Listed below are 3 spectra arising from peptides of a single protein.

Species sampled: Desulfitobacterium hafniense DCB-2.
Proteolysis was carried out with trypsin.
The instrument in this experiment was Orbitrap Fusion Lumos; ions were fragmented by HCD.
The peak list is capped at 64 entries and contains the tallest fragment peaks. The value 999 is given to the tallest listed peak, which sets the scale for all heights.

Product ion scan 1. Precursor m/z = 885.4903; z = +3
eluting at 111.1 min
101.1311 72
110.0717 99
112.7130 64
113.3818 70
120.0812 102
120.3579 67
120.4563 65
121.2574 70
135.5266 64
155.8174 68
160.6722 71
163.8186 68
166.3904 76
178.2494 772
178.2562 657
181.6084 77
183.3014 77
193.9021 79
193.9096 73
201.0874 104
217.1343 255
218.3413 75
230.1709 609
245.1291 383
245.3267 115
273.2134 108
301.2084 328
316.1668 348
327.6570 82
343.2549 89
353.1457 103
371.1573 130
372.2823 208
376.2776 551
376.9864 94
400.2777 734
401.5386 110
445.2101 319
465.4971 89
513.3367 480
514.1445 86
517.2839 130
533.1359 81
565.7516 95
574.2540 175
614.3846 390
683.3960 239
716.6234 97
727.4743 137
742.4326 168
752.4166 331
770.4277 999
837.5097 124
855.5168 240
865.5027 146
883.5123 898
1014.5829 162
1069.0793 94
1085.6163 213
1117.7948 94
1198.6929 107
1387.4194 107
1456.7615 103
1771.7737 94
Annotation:
| m/z | ion |
|---|---|
| 110.0717 | Imm-H |
| 120.0812 | Imm-F |
| 201.0874 | int AE |
| 217.1343 | int PF-CO |
| 230.1709 | whole tag |
| 245.1291 | int PF |
| 273.2134 | a1+ |
| 301.2084 | b1+ |
| 316.1668 | int PFA |
| 371.1573 | int PEGS |
| 372.2823 | a2+ |
| 376.2776 | y1+ |
| 400.2777 | b2+ |
| 445.2101 | int PFAE |
| 513.3367 | y2+ |
| 574.2540 | int PFAEE |
| 614.3846 | y3+ |
| 683.3960 | b5+ |
| 727.4743 | y4+ |
| 742.4326 | a6+ |
| 752.4166 | b6-H2O+ |
| 770.4277 | b6+ |
| 855.5168 | a7+ |
| 865.5027 | b7-H2O+ |
| 883.5123 | b7+ |
| 1014.5829 | y7+ |
| 1085.6163 | y8+ |
| 1456.7615 | b12+ |
Peptide matches:
* [TMT6plex]-AVPEGSIPFAEELAEGTLTHK[TMT6plex] (prob. 99%)

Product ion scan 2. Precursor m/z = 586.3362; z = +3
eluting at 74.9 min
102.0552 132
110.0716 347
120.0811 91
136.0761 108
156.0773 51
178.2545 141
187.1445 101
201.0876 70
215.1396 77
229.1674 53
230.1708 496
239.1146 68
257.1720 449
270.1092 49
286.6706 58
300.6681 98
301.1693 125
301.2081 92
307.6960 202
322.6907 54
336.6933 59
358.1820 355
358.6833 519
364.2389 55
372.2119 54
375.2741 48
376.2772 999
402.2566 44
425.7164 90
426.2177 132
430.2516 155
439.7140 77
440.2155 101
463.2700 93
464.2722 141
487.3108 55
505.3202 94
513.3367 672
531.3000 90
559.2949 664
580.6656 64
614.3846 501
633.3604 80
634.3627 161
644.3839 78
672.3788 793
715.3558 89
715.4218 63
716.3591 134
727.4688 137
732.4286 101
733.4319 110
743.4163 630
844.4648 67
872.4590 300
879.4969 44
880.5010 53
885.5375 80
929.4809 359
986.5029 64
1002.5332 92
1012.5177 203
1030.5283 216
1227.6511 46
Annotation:
| m/z | ion |
|---|---|
| 102.0552 | Imm-E |
| 110.0716 | Imm-H |
| 187.1445 | int TL-CO |
| 201.0876 | int AE |
| 215.1396 | int TL |
| 230.1708 | whole tag |
| 239.1146 | int TH |
| 257.1720 | y2++ |
| 301.2081 | b1+ |
| 307.6960 | y3++ |
| 364.2389 | y4++ |
| 376.2772 | y1+ |
| 402.2566 | a2+ |
| 430.2516 | b2+ |
| 513.3367 | y2+ |
| 531.3000 | a3+ |
| 559.2949 | b3+ |
| 580.6656 | prec-NH3+++ |
| 614.3846 | y3+ |
| 644.3839 | a4+ |
| 672.3788 | b4+ |
| 715.4218 | a5+ |
| 727.4688 | y4+ |
| 743.4163 | b5+ |
| 844.4648 | a6+ |
| 872.4590 | b6+ |
| 885.5375 | y6+ |
| 929.4809 | b7+ |
| 1002.5332 | a8+ |
| 1012.5177 | b8-H2O+ |
| 1030.5283 | b8+ |
Peptide matches:
* [TMT6plex]-AEELAEGTLTHK[TMT6plex] (prob. 99%)

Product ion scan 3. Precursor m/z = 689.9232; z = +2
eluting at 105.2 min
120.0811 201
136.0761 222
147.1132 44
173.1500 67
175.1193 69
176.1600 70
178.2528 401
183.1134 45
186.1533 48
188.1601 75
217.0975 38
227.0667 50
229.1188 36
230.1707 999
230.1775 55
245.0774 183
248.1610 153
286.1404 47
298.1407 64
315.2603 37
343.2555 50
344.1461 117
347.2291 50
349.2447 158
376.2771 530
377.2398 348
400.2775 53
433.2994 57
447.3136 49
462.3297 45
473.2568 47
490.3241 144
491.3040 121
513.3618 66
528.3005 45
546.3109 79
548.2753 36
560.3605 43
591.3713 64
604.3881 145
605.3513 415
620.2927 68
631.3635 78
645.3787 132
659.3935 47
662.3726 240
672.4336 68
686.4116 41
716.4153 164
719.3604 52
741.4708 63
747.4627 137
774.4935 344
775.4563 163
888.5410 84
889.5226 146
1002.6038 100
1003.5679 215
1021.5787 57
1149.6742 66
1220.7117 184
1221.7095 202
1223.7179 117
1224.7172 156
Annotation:
| m/z | ion |
|---|---|
| 120.0811 | Imm-F |
| 229.1188 | int IN[Deamidated] |
| 230.1707 | whole tag |
| 286.1404 | int IN[Deamidated]G |
| 349.2447 | a1+ |
| 376.2771 | y1+ |
| 377.2398 | b1+ |
| 462.3297 | a2+ |
| 490.3241 | b2+ |
| 491.3040 | y2+ |
| 604.3881 | y3+ |
| 605.3513 | b3+ |
| 662.3726 | b4+ |
| 747.4627 | a5+ |
| 774.4935 | y5+ |
| 775.4563 | b5+ |
| 888.5410 | b6+ |
| 889.5226 | y6+ |
| 1002.6038 | y7+ |
| 1003.5679 | b7+ |
Peptide matches:
* [TMT6plex]-FIN[Deamidated]GILDK[TMT6plex] (prob. 99%)

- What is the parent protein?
  Transcription antitermination protein NusB (nusB, B8FQ61).

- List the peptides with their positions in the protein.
  AVPEGSIPFAEELAEGTLTHK (38-58), AEELAEGTLTHK (47-58), FINGILDK (122-129).

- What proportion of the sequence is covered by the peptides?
  They cover 29 of 148 residues (20%).